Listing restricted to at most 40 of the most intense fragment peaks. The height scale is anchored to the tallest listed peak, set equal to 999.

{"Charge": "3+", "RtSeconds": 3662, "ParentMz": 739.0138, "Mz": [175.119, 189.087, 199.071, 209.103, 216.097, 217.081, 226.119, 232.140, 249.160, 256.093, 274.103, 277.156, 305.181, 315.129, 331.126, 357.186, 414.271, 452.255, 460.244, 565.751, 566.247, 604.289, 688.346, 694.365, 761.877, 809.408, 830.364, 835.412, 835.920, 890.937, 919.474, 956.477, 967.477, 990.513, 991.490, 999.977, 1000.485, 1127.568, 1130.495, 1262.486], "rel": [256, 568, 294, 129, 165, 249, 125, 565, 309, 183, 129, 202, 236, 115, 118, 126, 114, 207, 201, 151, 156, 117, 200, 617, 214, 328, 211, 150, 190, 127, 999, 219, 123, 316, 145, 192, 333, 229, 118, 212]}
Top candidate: DTGGSQFFFTHAPQPHLDGR, 99%
Error: -2.1 ppm
Intensity explained: 68%
Bond coverage: 13 of 19
Protein match: Peptidyl-prolyl cis-trans isomerase (MXAN_4676, Q1D3D1)
Species: Myxococcus xanthus
Observed mass: 2214.020 Da
Order taken from the database: D1-T2, S5-Q6, F9-T10, P13-Q14, P15-H16, L17-D18
Fragment annotation: 175.119 (y1 +R) | 232.140 (y2 +G) | 460.244 (y4 +LD) | 694.365 (y6 +PH) | 919.474 (y8 +PQ) | 990.513 (y9 +A) | 1127.568 (y10 +H) | 688.346 (y12^2+ +FT) | 761.877 (y13^2+ +F) | 835.412 (y14^2+ +F) | 999.977 (y18^2+) | 217.081 (b2 +DT) | 274.103 (b3 +G) | 331.126 (b4 +G) | 890.937 (y15-NH3^2+) | 199.071 (b2-H2O) | 256.093 (b3-H2O) | 189.087 (a2) | 209.103 (HA internal) | 216.097 (SQ internal) | 226.119 (PQ internal) | 835.920 (y14^2+ M+1) | 1000.485 (y18^2+ M+1)
Apparently also in the isolation window: AERPSSSDSDDDFDELFGTK, 3+, precursor 739.99. Ions: 305.181 (y3) | 357.186 (b3) | 809.408 (y7) | 830.364 (b8) | 956.477 (y8)

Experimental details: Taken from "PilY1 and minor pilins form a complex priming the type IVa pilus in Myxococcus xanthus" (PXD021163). Taxon: Myxococcus xanthus DK 1622. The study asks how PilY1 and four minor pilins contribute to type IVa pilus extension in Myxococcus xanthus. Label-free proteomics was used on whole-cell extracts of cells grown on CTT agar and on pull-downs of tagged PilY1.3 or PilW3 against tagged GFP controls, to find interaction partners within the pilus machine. The protease here was trypsin. Recorded on Q Exactive.